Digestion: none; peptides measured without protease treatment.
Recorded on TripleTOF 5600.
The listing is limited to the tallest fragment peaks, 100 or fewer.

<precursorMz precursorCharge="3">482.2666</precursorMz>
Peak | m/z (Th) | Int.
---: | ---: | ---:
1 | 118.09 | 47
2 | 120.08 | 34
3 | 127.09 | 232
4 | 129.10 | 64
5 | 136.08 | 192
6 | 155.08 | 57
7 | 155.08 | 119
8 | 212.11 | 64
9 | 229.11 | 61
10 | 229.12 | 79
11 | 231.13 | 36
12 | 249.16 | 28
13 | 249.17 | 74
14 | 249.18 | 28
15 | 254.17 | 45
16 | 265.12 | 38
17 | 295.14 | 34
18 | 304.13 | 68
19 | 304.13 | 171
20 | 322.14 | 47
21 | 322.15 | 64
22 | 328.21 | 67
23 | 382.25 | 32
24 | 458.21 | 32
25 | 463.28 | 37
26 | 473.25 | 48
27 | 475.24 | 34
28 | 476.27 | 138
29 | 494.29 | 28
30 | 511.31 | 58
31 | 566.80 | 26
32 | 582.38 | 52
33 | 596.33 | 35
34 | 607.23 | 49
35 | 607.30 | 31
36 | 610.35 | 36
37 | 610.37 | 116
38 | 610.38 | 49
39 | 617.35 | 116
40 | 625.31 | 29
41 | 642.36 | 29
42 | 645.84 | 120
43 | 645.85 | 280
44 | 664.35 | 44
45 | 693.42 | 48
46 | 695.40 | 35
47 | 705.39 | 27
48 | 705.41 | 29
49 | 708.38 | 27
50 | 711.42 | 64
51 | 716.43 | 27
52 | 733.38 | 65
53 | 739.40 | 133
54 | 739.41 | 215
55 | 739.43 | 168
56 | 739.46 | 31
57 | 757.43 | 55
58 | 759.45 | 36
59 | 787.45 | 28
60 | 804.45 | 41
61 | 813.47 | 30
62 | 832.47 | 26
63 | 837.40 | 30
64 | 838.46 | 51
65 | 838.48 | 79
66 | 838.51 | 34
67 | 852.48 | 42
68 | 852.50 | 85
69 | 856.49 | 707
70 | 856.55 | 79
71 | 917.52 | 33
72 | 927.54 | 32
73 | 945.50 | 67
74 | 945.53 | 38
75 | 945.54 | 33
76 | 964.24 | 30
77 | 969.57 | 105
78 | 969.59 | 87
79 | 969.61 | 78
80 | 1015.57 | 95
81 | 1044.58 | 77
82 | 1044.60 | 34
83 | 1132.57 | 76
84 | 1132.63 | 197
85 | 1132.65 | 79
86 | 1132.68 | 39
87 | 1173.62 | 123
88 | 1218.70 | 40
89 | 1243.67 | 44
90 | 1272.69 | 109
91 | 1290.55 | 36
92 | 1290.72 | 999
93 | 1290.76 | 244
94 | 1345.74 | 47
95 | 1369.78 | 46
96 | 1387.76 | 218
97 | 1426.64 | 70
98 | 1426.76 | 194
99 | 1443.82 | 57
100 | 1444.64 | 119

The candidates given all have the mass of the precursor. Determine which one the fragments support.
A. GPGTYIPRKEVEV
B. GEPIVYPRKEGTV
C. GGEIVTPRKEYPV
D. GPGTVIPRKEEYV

The answer is GPGTYIPRKEVEV, option A.

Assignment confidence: secure
Fragment matches:
y1 118.09
a2 127.09
imm. Y 136.08
b2 155.08
b3 212.11
y2-H2O 229.12
int. TY 265.12
b4-H2O 295.14
int. GTY-H2O 304.13
int. GTY 322.14
int. PRK 382.25
b5-H2O 458.21
y4 475.24
p-H2O+++ 476.27
y9++ 566.80
int. PRKEV 610.37
y10++ 617.35
y11++ 645.85
b12++ 664.35
int. PRKEVE 739.41
y6 759.45
y7-H2O 838.48
y7 856.49
y8 969.57
y9 1132.63
y11-H2O 1272.69
y11 1290.72
y12-H2O 1369.78
y12 1387.76